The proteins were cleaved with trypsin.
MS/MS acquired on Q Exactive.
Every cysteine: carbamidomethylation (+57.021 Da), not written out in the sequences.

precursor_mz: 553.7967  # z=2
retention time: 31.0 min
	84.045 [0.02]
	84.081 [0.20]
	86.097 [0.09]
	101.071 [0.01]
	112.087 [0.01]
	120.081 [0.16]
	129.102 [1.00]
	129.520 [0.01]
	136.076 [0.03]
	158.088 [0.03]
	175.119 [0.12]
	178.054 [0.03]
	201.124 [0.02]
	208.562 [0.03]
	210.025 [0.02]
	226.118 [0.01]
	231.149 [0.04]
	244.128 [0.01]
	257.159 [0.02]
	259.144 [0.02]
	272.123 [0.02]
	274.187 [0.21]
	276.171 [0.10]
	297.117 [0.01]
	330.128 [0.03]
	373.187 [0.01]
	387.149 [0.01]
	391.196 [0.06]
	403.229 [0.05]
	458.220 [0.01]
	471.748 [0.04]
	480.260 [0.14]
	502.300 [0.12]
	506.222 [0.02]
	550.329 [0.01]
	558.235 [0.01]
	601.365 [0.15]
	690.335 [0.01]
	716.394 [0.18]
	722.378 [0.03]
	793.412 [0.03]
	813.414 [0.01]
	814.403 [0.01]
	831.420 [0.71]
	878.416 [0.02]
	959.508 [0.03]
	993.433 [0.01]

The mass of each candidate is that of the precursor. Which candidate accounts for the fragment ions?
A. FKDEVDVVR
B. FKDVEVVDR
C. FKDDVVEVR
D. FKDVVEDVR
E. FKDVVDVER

Choose C, FKDDVVEVR. Matching the b and y ions to the spectrum gives 8 for A, 7 for B, 12 for C, 8 for D and 8 for E.

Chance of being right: 99%
Peaks accounted for:
84.045	Imm-E-H2O
84.081	Imm-K-NH3
112.087	Imm-R-NH3
120.081	Imm-F
175.119	y1
244.128	internal KD
257.159	y2-NH3
259.144	b2-NH3
274.187	y2
276.171	b2
330.128	internal DDV
373.187	b3-H2O
391.196	b3
403.229	y3
458.220	internal KDDV
471.748	y8-NH3²⁺
480.260	y8²⁺
502.300	y4
506.222	b4
601.365	y5
716.394	y6
813.414	y7-H2O
831.420	y7
959.508	y8